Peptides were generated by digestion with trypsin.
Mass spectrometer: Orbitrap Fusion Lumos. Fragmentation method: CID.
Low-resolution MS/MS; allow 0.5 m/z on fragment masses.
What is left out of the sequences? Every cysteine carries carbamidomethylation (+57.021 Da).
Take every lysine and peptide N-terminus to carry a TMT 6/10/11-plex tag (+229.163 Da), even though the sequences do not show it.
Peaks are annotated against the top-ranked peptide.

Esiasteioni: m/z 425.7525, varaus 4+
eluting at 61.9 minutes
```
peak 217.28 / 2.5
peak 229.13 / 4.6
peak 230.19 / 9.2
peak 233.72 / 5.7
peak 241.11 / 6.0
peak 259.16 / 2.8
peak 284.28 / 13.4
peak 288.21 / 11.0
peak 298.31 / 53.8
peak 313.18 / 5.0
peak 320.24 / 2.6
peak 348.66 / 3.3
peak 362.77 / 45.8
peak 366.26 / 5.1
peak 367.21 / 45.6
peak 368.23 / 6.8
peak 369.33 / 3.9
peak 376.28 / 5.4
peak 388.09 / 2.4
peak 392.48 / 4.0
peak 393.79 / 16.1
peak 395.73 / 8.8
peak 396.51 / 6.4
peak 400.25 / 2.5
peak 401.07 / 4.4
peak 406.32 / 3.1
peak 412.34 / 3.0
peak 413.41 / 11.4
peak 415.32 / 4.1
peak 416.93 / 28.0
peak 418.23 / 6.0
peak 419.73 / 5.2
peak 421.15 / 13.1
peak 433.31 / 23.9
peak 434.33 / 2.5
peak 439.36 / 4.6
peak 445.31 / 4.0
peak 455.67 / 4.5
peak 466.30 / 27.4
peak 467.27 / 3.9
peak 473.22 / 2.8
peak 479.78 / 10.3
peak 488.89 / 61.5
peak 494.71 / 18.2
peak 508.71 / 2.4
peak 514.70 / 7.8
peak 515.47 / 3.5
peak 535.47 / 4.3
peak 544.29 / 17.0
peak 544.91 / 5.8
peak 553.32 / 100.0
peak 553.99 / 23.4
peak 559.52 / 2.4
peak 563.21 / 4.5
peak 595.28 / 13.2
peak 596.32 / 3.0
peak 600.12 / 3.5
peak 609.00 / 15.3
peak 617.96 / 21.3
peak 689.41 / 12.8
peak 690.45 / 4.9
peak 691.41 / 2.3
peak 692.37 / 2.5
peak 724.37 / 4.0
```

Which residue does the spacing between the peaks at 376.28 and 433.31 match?
The distance between the peaks is 57.03, which fits the residue mass of glycine (G), 57.02.

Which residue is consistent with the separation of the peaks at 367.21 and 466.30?
Peak-to-peak difference 99.09; matches valine (V), residue mass 99.07.

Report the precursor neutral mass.
1698.981 Da, calculated as (m/z − 1.00728) × 4.

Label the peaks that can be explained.
298.31,b3 2+
362.77,b4 2+
367.21,b1
368.23,b1 isotope
376.28,y1
395.73,y3 2+
433.31,y2
434.33,y2 isotope
466.30,b2
467.27,b2 isotope
488.89,y5 2+
553.32,y6 2+
595.28,b3
596.32,b3 isotope
609.00,y7-H2O 2+
617.96,y7 2+
724.37,b4

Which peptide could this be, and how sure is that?
HVEEEGKGK - firm

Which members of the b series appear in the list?
b1, b2, b3 and b4.

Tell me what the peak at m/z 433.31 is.
m/z 433.31: y2, the last 2 residues (GK), charge 1+.

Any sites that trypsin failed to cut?
Yes: after K7 (1 in all).